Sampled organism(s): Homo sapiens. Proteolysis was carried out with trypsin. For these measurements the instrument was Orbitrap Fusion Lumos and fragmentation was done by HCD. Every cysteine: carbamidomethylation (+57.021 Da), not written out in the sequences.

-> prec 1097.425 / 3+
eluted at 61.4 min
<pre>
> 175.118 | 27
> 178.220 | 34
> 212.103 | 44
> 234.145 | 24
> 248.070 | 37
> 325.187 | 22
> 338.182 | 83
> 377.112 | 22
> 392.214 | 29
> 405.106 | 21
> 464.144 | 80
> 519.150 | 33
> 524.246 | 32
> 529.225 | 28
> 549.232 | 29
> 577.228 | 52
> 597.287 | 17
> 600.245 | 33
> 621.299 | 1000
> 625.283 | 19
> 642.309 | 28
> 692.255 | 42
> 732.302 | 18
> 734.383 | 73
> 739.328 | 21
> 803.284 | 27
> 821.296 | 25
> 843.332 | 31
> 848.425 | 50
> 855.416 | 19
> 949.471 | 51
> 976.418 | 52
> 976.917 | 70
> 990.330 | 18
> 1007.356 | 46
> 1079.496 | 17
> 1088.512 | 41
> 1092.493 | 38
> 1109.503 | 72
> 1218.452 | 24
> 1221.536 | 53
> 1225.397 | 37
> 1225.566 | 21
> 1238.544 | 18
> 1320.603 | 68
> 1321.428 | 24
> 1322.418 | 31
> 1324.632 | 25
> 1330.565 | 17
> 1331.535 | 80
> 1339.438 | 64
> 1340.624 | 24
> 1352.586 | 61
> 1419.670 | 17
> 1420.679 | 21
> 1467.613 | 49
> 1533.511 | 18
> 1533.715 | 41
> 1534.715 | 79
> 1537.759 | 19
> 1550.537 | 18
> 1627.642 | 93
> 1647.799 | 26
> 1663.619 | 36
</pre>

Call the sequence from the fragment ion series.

The uncharged mass of the precursor at m/z 1097.425 (3+) is 3289.253 Da.

y ladder (C-terminus first), start = water + proton (19.018):
y1 175.118: +156.100 = R
y2 338.182: +163.064 = Y
y ion 524.246: +186.064 = possibly W, or A + D, or E + G
y ion 621.299: +97.053 = P
y ion 734.383: +113.084 = L/I
y ion 848.425: +114.042 = N
y ion 949.471: +101.046 = T
y ion 1109.503: +160.032 = C(+57.02)
y ion 1238.544: +129.041 = a gap consistent with E
y ion 1352.586: +114.042 = a gap consistent with N, or G + G
y ion 1467.613: +115.027 = D
y ion 1627.642: +160.029 = C(+57.02)
Last y -> MH+ (whole peptide): 1662.62 = a gap, not read here

With a proton (1.007) as the starting point, the b ladder from the N-terminus reads:
b2 248.070: +247.063 = possibly C(+57.02) + S
b4 464.144: +216.074 = possibly D + T, or E + S
b5 577.228: +113.084 = L/I
b6 692.255: +115.027 = D
b7 821.296: +129.041 = E
b ion 1225.397: +404.101 = a gap, not read here
b ion 1339.438: +114.041 = N
b ion 1550.537: +211.099 = possibly N + P
b ion 1663.619: +113.082 = L/I

Reading, N- to C-terminus: <247.063><216.074>LDE<404.101>N<211.099>LCD<114.042><129.041>CTNLP<186.064>YR (unresolved stretches are given as masses). Each L may be isoleucine.

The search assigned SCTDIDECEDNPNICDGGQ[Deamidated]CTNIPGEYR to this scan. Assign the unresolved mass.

Gap 247.063 -> SC[Carbamidomethyl] (247.063)
Gap 216.074 -> TD (216.075)
Gap 404.101 -> C[Carbamidomethyl]ED (404.100)
Gap 211.099 -> PN (211.096)
Gap 114.042 -> GG (114.043)
Gap 129.041 -> Q[Deamidated] (129.043)
Gap 186.064 -> GE (186.064)
The whole peptide comes to 3289.254 Da, against 3289.253 measured.

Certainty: 99%
Ions assigned: 175.12 is y1 | 212.10 is int(NP) | 248.07 is b2 | 325.19 is int(PNI) | 338.18 is y2 | 377.11 is int(CTD) | 405.11 is int(DEC) | 464.14 is b4 | 519.15 is int(CEDN) | 524.25 is y4 | 549.23 is a5 | 577.23 is b5 | 600.25 is int(PNICD) | 621.30 is y5 | 692.26 is b6 | 734.38 is y6 | 803.28 is b7-H2O | 821.30 is b7 | 848.43 is y7 | 949.47 is y8 | 976.42 is y17^2+ | 976.92 is y17^2+ 13C | 1109.50 is y9 | 1225.40 is b10 | 1238.54 is y10 | 1321.43 is b11-H2O | 1322.42 is b11-NH3 | 1339.44 is b11 | 1352.59 is y12 | 1467.61 is y13 | 1533.51 is b13-NH3 | 1550.54 is b13 | 1627.64 is y14 | 1663.62 is b14